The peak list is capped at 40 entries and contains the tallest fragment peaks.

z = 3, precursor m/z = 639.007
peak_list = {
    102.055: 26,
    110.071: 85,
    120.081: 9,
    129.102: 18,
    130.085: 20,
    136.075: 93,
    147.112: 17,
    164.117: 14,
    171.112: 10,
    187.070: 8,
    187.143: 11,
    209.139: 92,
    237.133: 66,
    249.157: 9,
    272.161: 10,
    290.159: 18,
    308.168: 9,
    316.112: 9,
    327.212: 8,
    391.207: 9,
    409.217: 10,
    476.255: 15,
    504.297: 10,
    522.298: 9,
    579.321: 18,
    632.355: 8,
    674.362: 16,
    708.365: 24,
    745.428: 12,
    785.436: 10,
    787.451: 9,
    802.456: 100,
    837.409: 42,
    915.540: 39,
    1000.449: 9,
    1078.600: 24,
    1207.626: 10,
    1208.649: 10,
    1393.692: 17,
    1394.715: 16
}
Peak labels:
147.112 y1
476.255 y4
632.355 y5
745.428 y6
802.456 y7
915.540 y8
1078.600 y9
1207.626 y10
1393.692 y12
237.133 b2
308.168 b3
409.217 b4
522.298 b5
579.321 b6
708.365 b7
837.409 b8
129.102 y1-H2O
130.085 y1-NH3
785.436 y7-NH3
290.159 b3-H2O
391.207 b4-H2O
504.297 b5-H2O
209.139 a2
171.112 internal VA
187.070 internal GE
272.161 internal VAT
316.112 internal GEE
327.212 internal GLR
102.055 immonium E
110.071 immonium H
136.075 immonium Y
Rank 1: HVATLGEEYIGLRPTMK (99%)
Modifications: none
Monoisotopic mass: 1914.0033 Da
Intensity explained: 89%
Bond coverage: 13 of 16
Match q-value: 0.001
Precursor neutral mass: 1913.999 Da
Residues whose order the peaks leave open: H1-V2, P14-M16

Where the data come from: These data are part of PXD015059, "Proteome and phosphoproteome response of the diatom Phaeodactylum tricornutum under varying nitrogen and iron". Conditions of this sample: organism: Phaeodactylum tricornutum; material: cells. The enzyme used for digestion was trypsin. The instrument was LTQ Orbitrap Velos.